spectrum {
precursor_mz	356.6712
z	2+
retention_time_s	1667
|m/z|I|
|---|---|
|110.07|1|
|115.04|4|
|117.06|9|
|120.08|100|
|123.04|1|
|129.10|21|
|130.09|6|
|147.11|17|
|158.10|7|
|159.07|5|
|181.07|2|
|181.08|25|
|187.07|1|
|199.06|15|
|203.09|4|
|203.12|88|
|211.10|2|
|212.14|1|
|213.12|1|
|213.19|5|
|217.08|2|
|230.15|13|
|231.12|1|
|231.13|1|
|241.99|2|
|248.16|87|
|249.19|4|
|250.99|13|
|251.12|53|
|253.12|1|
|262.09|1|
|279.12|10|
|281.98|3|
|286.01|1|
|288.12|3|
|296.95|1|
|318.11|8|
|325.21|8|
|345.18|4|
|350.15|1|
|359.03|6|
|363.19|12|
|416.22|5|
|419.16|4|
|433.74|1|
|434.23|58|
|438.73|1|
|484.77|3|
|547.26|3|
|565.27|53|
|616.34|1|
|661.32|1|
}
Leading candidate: FMADTK
Probability: 0.99
Elemental formula: C31H49N7O10S; Theoretical neutral mass: 711.3262 Da; Error: +2.4 ppm; Backbone bonds with an ion: 5 of 5; Protein match: Flotillin-2 (FLOT2, Q14254); Protein positions: 206-211; Order not fixed by the main ion series: none
Peak identities: y_1 (147.11), y_2 (248.16), y_3 (363.19), y_4 (434.23), y_5 (565.27), b_2 (279.12), b_3 (350.15), y_1-H2O (129.10), y_1-NH3 (130.09), y_2-H2O (230.15), y_2-NH3 (231.13), y_3-H2O (345.18), y_4-H2O (416.22), y_5-H2O (547.26), a_2 (251.12), internal AD (187.07), internal MA (203.09), internal DT (217.08), internal ADT (288.12), internal MAD (318.11), internal MADT (419.16), immonium F (120.08)

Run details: Sample organism: Homo sapiens. The digestion used trypsin. Tandem mass spectra were obtained by HCD.